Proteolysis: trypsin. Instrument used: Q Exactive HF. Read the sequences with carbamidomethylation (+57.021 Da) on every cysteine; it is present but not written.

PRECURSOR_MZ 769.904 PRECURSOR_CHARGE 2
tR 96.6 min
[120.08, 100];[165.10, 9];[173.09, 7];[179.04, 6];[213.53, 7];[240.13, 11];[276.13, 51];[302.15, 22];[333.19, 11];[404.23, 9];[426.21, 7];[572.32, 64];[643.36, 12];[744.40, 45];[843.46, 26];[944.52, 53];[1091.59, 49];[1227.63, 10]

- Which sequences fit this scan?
  ATFQFTVTAPAAWK
Match confidence: almost certain, 99%
Other candidates: none found

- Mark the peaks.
  120.08: Imm-F | 173.09: b(2) | 240.13: internal-APA | 276.13: internal-FQ | 302.15: b(3)-H2O | 333.19: y(2) | 404.23: y(3) | 426.21: internal-PAAW | 572.32: y(5) | 643.36: y(6) | 744.40: y(7) | 843.46: y(8) | 944.52: y(9) | 1091.59: y(10)

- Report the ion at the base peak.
  The peak at m/z 120.08 is assigned to Imm-F, which represents the immonium ion of phenylalanine.

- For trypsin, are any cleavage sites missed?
  There are none.

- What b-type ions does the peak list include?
  b2.